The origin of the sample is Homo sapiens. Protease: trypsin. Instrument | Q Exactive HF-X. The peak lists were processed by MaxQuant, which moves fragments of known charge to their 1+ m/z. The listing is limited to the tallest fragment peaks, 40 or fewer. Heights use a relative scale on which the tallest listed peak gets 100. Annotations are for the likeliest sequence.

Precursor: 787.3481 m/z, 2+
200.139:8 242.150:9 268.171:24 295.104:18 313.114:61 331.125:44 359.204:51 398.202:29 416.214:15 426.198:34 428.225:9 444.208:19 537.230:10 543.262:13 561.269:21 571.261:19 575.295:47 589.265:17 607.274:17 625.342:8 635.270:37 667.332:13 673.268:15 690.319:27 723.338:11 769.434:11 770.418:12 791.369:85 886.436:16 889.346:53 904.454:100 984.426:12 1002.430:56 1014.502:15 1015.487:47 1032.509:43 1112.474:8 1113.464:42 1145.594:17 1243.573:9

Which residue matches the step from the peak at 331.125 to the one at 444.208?
The step is 113.083; leucine or isoleucine (L/I) has residue mass 113.084 and matches it.

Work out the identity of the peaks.
242.150,int(LQ)
313.114,b3-H2O
331.125,b3
359.204,y3
416.214,a4
426.198,b4-H2O
428.225,y4-H3PO4
444.208,b4
575.295,y5-H3PO4
673.268,y5
690.319,y6-H3PO4
791.369,y7-H3PO4
889.346,y7
904.454,y8-H3PO4
984.426,y8-H2O
1002.430,y8
1032.509,y9-H3PO4
1112.474,y9-H2O
1113.464,y9-NH3
1145.594,y10-H3PO4
1243.573,y10

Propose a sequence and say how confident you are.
{"ESNLQLTDFS[Phospho]PSR": "98%"}